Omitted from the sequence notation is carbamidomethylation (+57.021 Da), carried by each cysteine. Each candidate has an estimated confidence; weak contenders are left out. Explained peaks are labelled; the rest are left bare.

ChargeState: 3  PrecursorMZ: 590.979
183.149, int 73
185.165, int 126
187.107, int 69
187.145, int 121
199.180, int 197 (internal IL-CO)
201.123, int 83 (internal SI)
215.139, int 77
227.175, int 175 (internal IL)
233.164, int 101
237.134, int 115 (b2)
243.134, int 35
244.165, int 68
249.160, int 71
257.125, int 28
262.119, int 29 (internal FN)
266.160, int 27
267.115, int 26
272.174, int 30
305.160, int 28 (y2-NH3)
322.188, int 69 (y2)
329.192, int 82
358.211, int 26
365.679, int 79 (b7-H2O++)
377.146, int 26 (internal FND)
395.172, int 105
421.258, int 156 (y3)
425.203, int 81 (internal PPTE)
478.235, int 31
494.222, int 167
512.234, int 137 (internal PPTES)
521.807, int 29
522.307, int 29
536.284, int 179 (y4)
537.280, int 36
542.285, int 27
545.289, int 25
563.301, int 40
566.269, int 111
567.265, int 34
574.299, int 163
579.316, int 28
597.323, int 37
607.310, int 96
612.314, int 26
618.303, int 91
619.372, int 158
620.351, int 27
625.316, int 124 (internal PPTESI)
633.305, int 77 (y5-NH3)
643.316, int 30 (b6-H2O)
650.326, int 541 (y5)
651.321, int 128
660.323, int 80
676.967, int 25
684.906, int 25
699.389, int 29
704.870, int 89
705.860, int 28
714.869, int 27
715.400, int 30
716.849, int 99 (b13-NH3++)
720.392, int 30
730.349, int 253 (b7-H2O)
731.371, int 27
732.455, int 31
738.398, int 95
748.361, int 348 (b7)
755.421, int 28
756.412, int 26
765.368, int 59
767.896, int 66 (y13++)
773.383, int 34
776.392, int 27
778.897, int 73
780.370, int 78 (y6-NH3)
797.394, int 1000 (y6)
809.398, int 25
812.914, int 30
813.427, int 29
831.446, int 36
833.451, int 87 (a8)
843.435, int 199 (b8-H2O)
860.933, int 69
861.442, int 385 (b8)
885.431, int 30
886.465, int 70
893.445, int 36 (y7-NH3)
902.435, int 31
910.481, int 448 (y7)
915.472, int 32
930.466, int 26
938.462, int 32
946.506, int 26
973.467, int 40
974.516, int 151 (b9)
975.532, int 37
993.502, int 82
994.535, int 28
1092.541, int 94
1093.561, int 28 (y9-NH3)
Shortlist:
  VHPPTESILFNDVFR | high, 99%
Calculated monoisotopic mass: 1769.9101 Da
Matched intensity: 58%
Bond coverage: 8 of 14
Protein's organism: Homo sapiens
Observed mass: 1769.915 Da
Order not fixed by the main ion series: V1-H2, P3-S7, F14-R15

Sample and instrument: In terms of species, the sample is from Homo sapiens. Experimental condition: run type: fraction series; material: cell lysate tryptic digest; method: 2D SCX-RP UHPLC-MS/MS, long gradients; fraction: SCX 100 mM salt step. Peptides were produced with trypsin as the protease. Acquired with HCD fragmentation.